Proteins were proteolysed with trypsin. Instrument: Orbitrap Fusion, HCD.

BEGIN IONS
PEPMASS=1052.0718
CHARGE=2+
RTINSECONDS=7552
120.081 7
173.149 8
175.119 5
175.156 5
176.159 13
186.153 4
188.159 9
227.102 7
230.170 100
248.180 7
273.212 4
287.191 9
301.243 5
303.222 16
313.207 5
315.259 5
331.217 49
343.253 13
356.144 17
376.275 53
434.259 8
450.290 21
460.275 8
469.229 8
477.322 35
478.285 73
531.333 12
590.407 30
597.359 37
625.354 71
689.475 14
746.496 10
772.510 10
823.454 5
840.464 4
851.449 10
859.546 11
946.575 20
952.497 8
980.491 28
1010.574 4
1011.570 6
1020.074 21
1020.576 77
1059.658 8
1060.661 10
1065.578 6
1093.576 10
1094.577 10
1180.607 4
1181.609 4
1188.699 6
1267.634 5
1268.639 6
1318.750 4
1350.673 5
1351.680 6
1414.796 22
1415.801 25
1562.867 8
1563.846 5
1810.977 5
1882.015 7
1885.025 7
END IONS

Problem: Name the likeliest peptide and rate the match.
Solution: (tmt)-TFFPEEISSM(ox)VLTK(tmt)
Probability: 0.99
Close rivals: -

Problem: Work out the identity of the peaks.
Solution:
| m/z | ion |
|---|---|
| 120.081 | Imm-F |
| 227.102 | int(PE) |
| 230.170 | tag ion |
| 303.222 | a_1 |
| 331.217 | b_1 |
| 356.144 | int(PEE) |
| 376.275 | y_1 |
| 450.290 | a_2 |
| 460.275 | b_2-H2O |
| 469.229 | int(PEEI) |
| 477.322 | y_2 |
| 478.285 | b_2 |
| 590.407 | y_3 |
| 597.359 | a_3 |
| 625.354 | b_3 |
| 689.475 | y_4 |
| 772.510 | y_5-CH4SO |
| 823.454 | a_5 |
| 851.449 | b_5 |
| 859.546 | y_6-CH4SO |
| 946.575 | y_7-CH4SO |
| 952.497 | a_6 |
| 980.491 | b_6 |
| 1010.574 | y_7 |
| 1020.074 | precursor-CH4SO^2 |
| 1059.658 | y_8-CH4SO |
| 1060.661 | y_8-CH4SO 13C |
| 1065.578 | a_7 |
| 1093.576 | b_7 |
| 1094.577 | b_7 13C |
| 1180.607 | b_8 |
| 1181.609 | b_8 13C |
| 1188.699 | y_9-CH4SO |
| 1267.634 | b_9 |
| 1268.639 | b_9 13C |
| 1350.673 | b_10-CH4SO |
| 1351.680 | b_10-CH4SO 13C |
| 1414.796 | y_11-CH4SO |
| 1415.801 | y_11-CH4SO 13C |

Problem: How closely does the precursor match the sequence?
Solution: The calculated m/z equals 1052.0760; accordingly, the error equals -4.0 ppm.

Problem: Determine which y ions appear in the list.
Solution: y1, y2, y3, y4 and y7.

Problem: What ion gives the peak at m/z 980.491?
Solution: It is b_6 at m/z 980.491: the first 6 residues (TFFPEE), charge 1+.

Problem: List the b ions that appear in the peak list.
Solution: b1, b2, b3, b5, b6, b7, b8 and b9.